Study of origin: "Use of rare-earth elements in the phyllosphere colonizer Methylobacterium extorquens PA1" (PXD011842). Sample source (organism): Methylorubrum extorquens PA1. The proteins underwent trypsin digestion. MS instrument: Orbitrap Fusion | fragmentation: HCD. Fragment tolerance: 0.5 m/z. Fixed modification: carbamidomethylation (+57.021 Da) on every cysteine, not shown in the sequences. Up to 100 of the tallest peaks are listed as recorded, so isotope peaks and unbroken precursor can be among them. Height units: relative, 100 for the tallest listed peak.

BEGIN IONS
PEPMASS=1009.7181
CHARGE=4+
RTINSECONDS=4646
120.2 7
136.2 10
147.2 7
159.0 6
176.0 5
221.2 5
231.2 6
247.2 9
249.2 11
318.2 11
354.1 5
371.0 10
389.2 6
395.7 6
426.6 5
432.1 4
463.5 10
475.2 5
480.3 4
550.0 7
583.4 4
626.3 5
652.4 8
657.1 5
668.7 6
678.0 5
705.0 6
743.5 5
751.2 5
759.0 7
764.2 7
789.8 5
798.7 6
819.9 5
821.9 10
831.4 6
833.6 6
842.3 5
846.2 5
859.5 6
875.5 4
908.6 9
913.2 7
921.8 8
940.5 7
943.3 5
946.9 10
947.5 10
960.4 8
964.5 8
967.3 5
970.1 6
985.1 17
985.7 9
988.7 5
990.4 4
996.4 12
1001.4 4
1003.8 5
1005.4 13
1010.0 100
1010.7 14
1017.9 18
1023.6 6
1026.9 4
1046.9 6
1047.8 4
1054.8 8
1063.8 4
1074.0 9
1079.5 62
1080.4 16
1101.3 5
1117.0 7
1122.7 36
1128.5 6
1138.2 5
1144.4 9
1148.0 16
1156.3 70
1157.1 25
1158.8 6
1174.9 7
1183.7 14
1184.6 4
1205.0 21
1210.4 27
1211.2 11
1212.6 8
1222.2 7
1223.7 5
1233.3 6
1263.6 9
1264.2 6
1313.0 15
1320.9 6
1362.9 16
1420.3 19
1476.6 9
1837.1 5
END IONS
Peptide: FTSAYTEGQVIDVCVAHGEGN(+0.98)YFADSETIGRLEGEGR (confidence 0.70); anything else (confidence 0.30)
Explained peaks:
- 120.2: immonium F
- 136.2: immonium Y
- 221.2: a2
- 231.2: b2-H2O
- 249.2: b2
- 318.2: b3-H2O
- 389.2: b4-H2O
- 652.4: y12^2+ or y18-H2O^3+
- 947.5: y26^3+
- 985.1: y27^3+
- 1005.4: prec-H2O^4+
- 1079.5: y20^2+
- 1122.7: y31^3+
- 1148.0: y21^2+
- 1156.3: y32^3+
- 1183.7: y22^2+
- 1233.3: y23^2+
- 1313.0: y24^2+
- 1362.9: y25^2+
- 1420.3: y26^2+
- 1476.6: y27^2+